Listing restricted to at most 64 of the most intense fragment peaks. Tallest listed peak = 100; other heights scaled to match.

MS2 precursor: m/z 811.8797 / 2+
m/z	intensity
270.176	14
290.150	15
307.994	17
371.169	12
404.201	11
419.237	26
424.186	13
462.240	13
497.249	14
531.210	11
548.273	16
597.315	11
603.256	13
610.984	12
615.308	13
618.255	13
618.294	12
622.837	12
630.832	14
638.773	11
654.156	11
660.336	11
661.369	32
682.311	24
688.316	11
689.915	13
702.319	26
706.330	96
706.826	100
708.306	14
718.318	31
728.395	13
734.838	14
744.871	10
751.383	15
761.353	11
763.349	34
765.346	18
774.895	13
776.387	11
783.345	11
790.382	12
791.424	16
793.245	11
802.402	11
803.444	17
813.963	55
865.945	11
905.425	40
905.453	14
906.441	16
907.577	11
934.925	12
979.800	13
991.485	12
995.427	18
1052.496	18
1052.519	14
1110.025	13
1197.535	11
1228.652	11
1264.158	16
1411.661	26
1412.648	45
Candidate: PNPDFFEDLEPFR (0.99)
Modified residues: none
Calculated mass: 1621.7413 Da
Matched intensity: 37%
Protein's organism: Homo sapiens
Order not fixed by the main ion series: P3-D4, P11-R13
What each peak is:
270.176	14	?
290.150	15	?
307.994	17	?
371.169	12	?
404.201	11	?
419.237	26	y3
424.186	13	b4
462.240	13	?
497.249	14	?
531.210	11	?
548.273	16	y4
597.315	11	?
603.256	13	?
610.984	12	?
615.308	13	?
618.255	13	?
618.294	12	?
622.837	12	?
630.832	14	?
638.773	11	?
654.156	11	?
660.336	11	?
661.369	32	y5
682.311	24	?
688.316	11	?
689.915	13	?
702.319	26	?
706.330	96	y11^2
706.826	100	y11^2 iso1
708.306	14	?
718.318	31	b6
728.395	13	?
734.838	14	?
744.871	10	?
751.383	15	?
761.353	11	?
763.349	34	y12^2
765.346	18	?
774.895	13	?
776.387	11	y6
783.345	11	?
790.382	12	?
791.424	16	?
793.245	11	?
802.402	11	?
803.444	17	?
813.963	55	?
865.945	11	?
905.425	40	y7
905.453	14	?
906.441	16	?
907.577	11	?
934.925	12	?
979.800	13	?
991.485	12	?
995.427	18	?
1052.496	18	y8
1052.519	14	?
1110.025	13	?
1197.535	11	?
1228.652	11	?
1264.158	16	?
1411.661	26	y11
1412.648	45	?

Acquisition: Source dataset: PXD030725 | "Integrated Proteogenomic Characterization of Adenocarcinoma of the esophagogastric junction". The sample derives from Homo sapiens. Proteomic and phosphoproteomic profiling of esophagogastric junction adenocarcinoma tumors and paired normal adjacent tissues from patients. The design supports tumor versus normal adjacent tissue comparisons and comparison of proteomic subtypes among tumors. Conditions of this sample: material: esophagogastric junction tissue. Enzyme: trypsin. Mass spectrometer used: autoflex.